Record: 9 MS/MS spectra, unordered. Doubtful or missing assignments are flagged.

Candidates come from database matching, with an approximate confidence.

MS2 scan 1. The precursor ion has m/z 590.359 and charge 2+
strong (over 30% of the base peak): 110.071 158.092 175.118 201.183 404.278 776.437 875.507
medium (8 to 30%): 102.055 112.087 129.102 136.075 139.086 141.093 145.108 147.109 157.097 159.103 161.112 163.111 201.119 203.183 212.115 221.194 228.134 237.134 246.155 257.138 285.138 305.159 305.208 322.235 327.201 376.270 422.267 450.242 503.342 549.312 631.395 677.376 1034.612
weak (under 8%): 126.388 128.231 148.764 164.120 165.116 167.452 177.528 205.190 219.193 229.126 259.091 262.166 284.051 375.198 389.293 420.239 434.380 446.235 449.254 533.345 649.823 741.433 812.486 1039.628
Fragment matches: 175.118 y1 +R; 450.242 y4 +GAF; 549.312 y5 +V; 677.376 y6 +Q; 776.437 y7 +V; 404.278 b1 +(itraq8)-V; 503.342 b2 +V; 158.092 y1-NH3; 305.159 y2-NH3; 228.134 int. VGA; 327.201 int. VQV; 375.198 int. VGAF; 112.087 Imm-R-NH3
Ranked matches:
#1 (itraq8)-VVQVGAFR - 99%
Explained intensity: 34% | Protein's organism: Phaeodactylum tricornutum | Neutral mass: 1178.703 Da

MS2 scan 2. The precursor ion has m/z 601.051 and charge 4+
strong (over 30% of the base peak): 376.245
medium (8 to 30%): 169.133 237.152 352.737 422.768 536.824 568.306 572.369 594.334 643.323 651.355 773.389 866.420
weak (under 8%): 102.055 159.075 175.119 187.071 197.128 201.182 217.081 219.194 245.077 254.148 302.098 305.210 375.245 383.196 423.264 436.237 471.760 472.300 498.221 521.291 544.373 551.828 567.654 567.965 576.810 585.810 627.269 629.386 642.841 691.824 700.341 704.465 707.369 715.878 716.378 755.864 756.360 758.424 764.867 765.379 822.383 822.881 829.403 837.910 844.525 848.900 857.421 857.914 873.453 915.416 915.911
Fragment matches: 175.119 y1 +R; 704.465 y3 +PK(itraq8); 352.737 y3++; 436.237 y4++ +S(ph); 471.760 y5++ +A; 521.291 y6++ +V; 585.810 y7++ +E; 643.323 y8++ +D; 700.341 y9++ +N; 764.867 y10++ +E; 822.383 y11++ +D; 915.416 y13++ +GE; 376.245 b1 +(itraq8)-A; 572.369 b3 +PV; 629.386 b4 +G; 758.424 b5 +E; 873.453 b6 +D; 844.525 y5-H3PO4; 422.768 y5-H3PO4++; 472.300 y6-H3PO4++; 536.824 y7-H3PO4++; 576.810 y7-H2O++; 594.334 y8-H3PO4++; 651.355 y9-H3PO4++; 691.824 y9-NH3++; 715.878 y10-H3PO4++; 755.864 y10-H2O++; 756.360 y10-NH3++; 773.389 y11-H3PO4++; 837.910 y12-H3PO4++; 866.420 y13-H3PO4++; 544.373 a3; 159.075 int. GE-CO; 169.133 int. PV-CO; 187.071 int. GE; 197.128 int. PV; 217.081 int. ED-CO; 245.077 int. ED; 254.148 int. PVG; 302.098 int. GED; 102.055 Imm-E; 305.210 tag ion; 716.378 y10-H3PO4++ M+1; 822.881 y11++ M+1; 915.911 y13++ M+1
Ranked matches:
#1 (itraq8)-APVGEDENDEVAS(ph)PK(itraq8)R - 99%
Explained intensity: 82% | Protein's organism: Phaeodactylum tricornutum | Neutral mass: 2400.175 Da

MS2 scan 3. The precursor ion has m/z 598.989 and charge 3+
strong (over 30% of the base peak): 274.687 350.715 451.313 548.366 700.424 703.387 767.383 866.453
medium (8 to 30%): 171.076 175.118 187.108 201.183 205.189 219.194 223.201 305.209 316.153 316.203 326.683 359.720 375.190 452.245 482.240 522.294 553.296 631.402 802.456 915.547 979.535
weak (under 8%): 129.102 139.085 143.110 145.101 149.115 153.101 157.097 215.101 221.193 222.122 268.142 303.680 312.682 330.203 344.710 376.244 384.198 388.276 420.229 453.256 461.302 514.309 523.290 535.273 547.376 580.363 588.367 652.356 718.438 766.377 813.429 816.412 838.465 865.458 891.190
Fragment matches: 451.313 y1 +K(itraq8); 548.366 y2 +P; 274.687 y2++; 816.412 y4 +ST(ph); 452.245 b1 +(itraq8)-M(ox); 553.296 b2 +T; 652.356 b3 +V; 767.383 b4 +D; 866.453 b5 +V; 979.535 b6 +L; 631.402 y3-H3PO4; 316.203 y3-H3PO4++; 718.438 y4-H3PO4; 359.720 y4-H3PO4++; 703.387 b4-CH4SO; 802.456 b5-CH4SO; 187.108 int. VD-CO; 215.101 int. VD; 305.209 tag ion
Ranked matches:
#1 (itraq8)-M(ox)TVDVLST(ph)PK(itraq8) - 98%
Explained intensity: 57% | Protein's organism: Phaeodactylum tricornutum | Neutral mass: 1793.945 Da

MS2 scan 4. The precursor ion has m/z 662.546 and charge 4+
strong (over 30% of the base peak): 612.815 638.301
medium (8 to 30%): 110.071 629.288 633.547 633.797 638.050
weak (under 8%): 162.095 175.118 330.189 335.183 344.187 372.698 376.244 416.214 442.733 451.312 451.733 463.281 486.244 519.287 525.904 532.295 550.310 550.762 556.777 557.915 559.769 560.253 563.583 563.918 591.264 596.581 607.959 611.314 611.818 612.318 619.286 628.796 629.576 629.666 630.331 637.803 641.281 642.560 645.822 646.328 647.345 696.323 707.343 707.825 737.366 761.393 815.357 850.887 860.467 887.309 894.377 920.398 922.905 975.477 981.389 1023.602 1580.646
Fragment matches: 175.118 y1 +R; 519.287 y5; 647.345 y6 +Q; 761.393 y7 +N; 860.467 y8 +V; 975.477 y9 +D; 556.777 y10++ +H; 638.301 y11++ +Y; 376.244 b1 +(itraq8)-A; 463.281 b2 +S; 550.310 b3 +S; 344.187 b4++ +H; 372.698 b5++ +G; 416.214 b6++ +S; 451.733 b7++ +A; 894.377 b14++; 596.581 b14+++; 630.331 y6-NH3; 629.288 y11-H2O++; 532.295 b3-H2O; 335.183 b4-H2O++; 442.733 b7-H2O++; 486.244 b8-H3PO4++; 550.762 b9-H3PO4++; 637.803 b11-H3PO4++; 638.050 parent-H3PO4++++; 110.071 Imm-H
Ranked matches:
#1 (itraq8)-ASSHGSAS(ph)ESSYHDVNQSGLSR - 70%
#2 (itraq8)-ASSHGSASESS(ph)YHDVNQSGLSR - 15%
#3 (itraq8)-ASSHGSASES(ph)SYHDVNQSGLSR - 10%
These differ only in where the modification sits.
Neutral mass: 2646.155 Da

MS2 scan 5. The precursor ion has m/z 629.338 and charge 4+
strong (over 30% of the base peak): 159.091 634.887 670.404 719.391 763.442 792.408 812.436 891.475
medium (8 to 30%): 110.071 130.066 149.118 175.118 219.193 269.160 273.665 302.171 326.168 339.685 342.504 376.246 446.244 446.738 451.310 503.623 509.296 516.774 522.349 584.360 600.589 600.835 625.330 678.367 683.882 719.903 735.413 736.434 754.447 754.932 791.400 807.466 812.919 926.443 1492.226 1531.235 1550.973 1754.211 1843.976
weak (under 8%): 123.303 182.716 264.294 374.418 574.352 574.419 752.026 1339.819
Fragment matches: 175.118 y1 +R; 719.391 y10++; 812.436 y11++ +W; 376.246 b1 +(itraq8)-A; 678.367 b5; 792.408 b6 +N; 891.475 b7 +V; 735.413 y7-H3PO4; 584.360 y8-H3PO4++; 634.887 y9-H3PO4++; 670.404 y10-H3PO4++; 763.442 y11-H3PO4++; 110.071 Imm-H; 159.091 Imm-W
Ranked matches:
#1 (itraq8)-ATSGGNVWATK(itraq8)GS(ph)AHLIR - 99%
Explained intensity: 58% | Protein's organism: Phaeodactylum tricornutum | Neutral mass: 2513.323 Da

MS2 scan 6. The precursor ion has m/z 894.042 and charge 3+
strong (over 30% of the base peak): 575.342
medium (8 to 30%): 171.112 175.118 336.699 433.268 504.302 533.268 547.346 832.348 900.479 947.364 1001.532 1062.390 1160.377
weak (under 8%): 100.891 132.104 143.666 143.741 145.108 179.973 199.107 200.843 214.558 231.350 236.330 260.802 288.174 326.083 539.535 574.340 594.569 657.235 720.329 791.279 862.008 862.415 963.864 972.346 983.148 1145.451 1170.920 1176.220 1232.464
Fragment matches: 175.118 y1 +R; 533.268 y5; 1160.377 y10; 433.268 b1 +(itraq8)-Q; 504.302 b2 +A; 575.342 b3 +A; 900.479 b6 +PPM; 1001.532 b7 +T; 832.348 y8-H3PO4; 947.364 y9-H3PO4; 1062.390 y10-H3PO4; 547.346 a3; 171.112 int. TP-CO; 199.107 int. TP
Ranked matches:
#1 (itraq8)-QAAPPMTPTSSM(ox)DDDS(ph)DSEAAR - 85%
Explained intensity: 66% | Protein's organism: Phaeodactylum tricornutum | Neutral mass: 2679.104 Da

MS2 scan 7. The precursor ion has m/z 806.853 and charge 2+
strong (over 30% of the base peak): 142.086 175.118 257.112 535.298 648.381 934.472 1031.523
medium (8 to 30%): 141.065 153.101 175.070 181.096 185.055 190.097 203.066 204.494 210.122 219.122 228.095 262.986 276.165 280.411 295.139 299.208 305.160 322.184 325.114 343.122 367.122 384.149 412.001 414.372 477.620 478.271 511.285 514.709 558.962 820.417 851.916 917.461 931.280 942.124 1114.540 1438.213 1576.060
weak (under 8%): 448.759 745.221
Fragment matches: 175.118 y1 +R; 322.184 y2 +F; 478.271 y4 +GV; 535.298 y5 +G; 648.381 y6 +L; 820.417 y8 +GD; 934.472 y9 +N; 1031.523 y10 +P; 142.086 b1 +(ac)-V; 257.112 b2 +D; 305.160 y2-NH3; 175.070 int. DS-CO; 185.055 int. DS-H2O; 203.066 int. DS; 384.149 int. PNGD
Ranked matches:
#1 (ac)-VDSGT(ph)PNGDLGGVFR - 85%
#2 (ac)-VDS(ph)GTPNGDLGGVFR - 10%
These differ only in where the modification sits.
Explained intensity: 61% | Protein's organism: Phaeodactylum tricornutum | Neutral mass: 1611.691 Da

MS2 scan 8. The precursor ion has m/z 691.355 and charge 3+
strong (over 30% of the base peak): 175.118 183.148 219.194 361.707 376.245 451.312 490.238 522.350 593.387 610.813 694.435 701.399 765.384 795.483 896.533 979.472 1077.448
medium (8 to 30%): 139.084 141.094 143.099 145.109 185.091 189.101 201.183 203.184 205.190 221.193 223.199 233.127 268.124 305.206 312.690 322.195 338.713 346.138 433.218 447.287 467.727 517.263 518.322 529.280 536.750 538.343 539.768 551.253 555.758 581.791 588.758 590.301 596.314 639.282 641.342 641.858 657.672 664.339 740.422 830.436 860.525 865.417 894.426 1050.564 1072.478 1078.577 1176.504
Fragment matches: 451.312 y1 +K(itraq8); 522.350 y2 +A; 593.387 y3 +A; 694.435 y4 +T; 795.483 y5 +T; 896.533 y6 +T; 376.245 b1 +(itraq8)-A; 447.287 b2 +A; 518.322 b3 +A; 1077.448 b7; 1176.504 b8 +V; 338.713 y4-H2O++; 865.417 b6-H3PO4; 979.472 b7-H3PO4
Ranked matches:
#1 (itraq8)-AAAS(ph)YDNVTTTAAK(itraq8) - 99%
Explained intensity: 36% | Neutral mass: 2071.043 Da

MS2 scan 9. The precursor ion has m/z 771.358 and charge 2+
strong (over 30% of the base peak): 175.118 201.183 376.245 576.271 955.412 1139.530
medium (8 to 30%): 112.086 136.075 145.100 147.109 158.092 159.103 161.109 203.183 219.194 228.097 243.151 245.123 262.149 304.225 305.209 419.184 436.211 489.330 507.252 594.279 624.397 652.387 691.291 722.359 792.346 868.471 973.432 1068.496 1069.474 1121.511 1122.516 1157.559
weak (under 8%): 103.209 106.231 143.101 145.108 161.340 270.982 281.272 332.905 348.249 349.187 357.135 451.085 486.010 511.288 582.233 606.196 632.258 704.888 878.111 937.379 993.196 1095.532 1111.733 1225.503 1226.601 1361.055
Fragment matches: 175.118 y1 +R; 262.149 y2 +S; 349.187 y3 +S; 436.211 y4 +S; 507.252 y5 +A; 376.245 b1 +(itraq8)-A; 489.330 b2 +L; 652.387 b3 +Y; 868.471 b5 +TD; 158.092 y1-NH3; 245.123 y2-NH3; 419.184 y4-NH3; 576.271 y6-H3PO4; 691.291 y7-H3PO4; 792.346 y8-H3PO4; 955.412 y9-H3PO4; 1068.496 y10-H3PO4; 348.249 a1; 624.397 a3; 722.359 parent-H3PO4++; 112.086 Imm-R-NH3; 136.075 Imm-Y; 305.209 tag ion
Ranked matches:
#1 (itraq8)-ALYTDS(ph)ASSSR - 95%
Explained intensity: 53% | Protein's organism: Phaeodactylum tricornutum | Neutral mass: 1540.701 Da

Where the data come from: Origin (species): Phaeodactylum tricornutum. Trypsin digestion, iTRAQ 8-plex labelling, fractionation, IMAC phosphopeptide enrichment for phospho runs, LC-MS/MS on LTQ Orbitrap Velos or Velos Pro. enzyme=trypsin. For these measurements the instrument was LTQ Orbitrap Velos.